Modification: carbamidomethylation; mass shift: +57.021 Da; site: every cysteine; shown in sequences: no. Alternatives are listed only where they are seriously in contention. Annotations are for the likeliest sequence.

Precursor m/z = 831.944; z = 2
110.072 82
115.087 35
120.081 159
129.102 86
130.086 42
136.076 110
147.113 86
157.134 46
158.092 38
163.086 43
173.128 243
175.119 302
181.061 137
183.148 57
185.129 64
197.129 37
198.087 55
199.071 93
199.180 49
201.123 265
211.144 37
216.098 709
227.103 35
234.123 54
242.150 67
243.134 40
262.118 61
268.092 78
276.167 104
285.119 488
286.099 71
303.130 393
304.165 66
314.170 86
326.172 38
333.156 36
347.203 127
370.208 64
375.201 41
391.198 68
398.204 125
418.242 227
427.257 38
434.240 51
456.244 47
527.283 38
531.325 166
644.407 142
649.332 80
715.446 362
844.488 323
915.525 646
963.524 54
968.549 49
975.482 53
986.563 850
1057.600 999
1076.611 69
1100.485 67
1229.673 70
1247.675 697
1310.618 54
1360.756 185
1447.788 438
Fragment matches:
mz,ion
175.119,y1
276.167,y2
347.203,y3
418.242,y4
531.325,y5
644.407,y6
715.446,y7
844.488,y8
915.525,y9
986.563,y10
1057.600,y11
1247.675,y12
1360.756,y13
1447.788,y14
216.098,b2
303.130,b3
158.092,y1-NH3
968.549,y10-H2O
1229.673,y12-H2O
198.087,b2-H2O
199.071,b2-NH3
285.119,b3-H2O
398.204,b4-H2O
157.134,int. AL-CO
173.128,int. SL-CO
185.129,int. AL
201.123,int. SL
234.123,int. W[+3.9949]A-CO
262.118,int. W[+3.9949]A
304.165,int. LW[+3.9949]
314.170,int. EAL
333.156,int. W[+3.9949]AA
375.201,int. LW[+3.9949]A
391.198,int. SLW[+3.9949]
427.257,int. EALL
Top hit: SQSLW[+3.9949]AAAEALLAATR (90%)
Modified residues: oxidation to kynurenine on W5 | Theoretical neutral mass: 1661.8737 Da | Precursor neutral mass: 1661.873 Da | Order taken from the database: S1-Q2

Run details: The study's record names Spodoptera frugiperda and Trichoplusia ni. Experimental condition: strain: Sf21; material: cells; extract: tryptic peptides, high pH reversed-phase prefractionated; method: MaxQuant Andromeda peak list, HCD FTMS. The peptides come from proteins digested with trypsin. Processing: isotope clusters collapsed and converted to charge 1; other peaks left as measured.